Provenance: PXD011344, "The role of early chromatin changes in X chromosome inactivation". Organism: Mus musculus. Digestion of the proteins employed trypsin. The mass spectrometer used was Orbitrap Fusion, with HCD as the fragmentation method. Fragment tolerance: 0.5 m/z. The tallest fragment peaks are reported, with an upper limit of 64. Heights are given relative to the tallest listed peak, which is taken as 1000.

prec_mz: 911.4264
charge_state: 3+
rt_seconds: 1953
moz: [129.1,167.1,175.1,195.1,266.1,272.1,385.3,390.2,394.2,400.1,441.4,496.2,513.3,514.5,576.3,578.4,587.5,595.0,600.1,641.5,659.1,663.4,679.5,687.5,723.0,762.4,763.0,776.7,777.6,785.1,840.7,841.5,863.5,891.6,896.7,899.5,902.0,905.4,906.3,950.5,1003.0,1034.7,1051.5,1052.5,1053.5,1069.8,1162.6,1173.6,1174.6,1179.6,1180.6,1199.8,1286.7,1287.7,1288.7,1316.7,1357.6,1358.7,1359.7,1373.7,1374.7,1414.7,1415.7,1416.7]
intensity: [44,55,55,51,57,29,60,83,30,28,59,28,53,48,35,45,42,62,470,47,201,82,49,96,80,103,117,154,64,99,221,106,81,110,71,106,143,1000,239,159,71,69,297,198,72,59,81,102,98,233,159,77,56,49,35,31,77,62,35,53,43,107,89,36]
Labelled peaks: y1+ +R = 175.1 | y3++ +TG = 167.1 | y4+ +G = 390.2 | y5+ +W = 576.3 | y6+ +S = 663.4 | y8+ +AE = 863.5 | y9+ +S = 950.5 | y10+ +T = 1051.5 | y11+ +Q = 1179.6 | y12+ +H = 1316.7 | y12++ = 659.1 | y13+ +G = 1373.7 | y13++ = 687.5 | y14++ +A = 723.0 | b3+ +NNR = 385.3 | b4+ +Q = 513.3 | b11+ = 1288.7 | b12+ +A = 1359.7 | y11-NH3+ = 1162.6 | b4-NH3+ = 496.2 | p-H2O+++ = 905.4 | y10+ iso1 = 1052.5 | y11+ iso1 = 1180.6 | y13+ iso1 = 1374.7
Plausible peptides:
1. NNRQP(+15.99)YAVSELAGHQTSAESWGTGR (confidence 65%)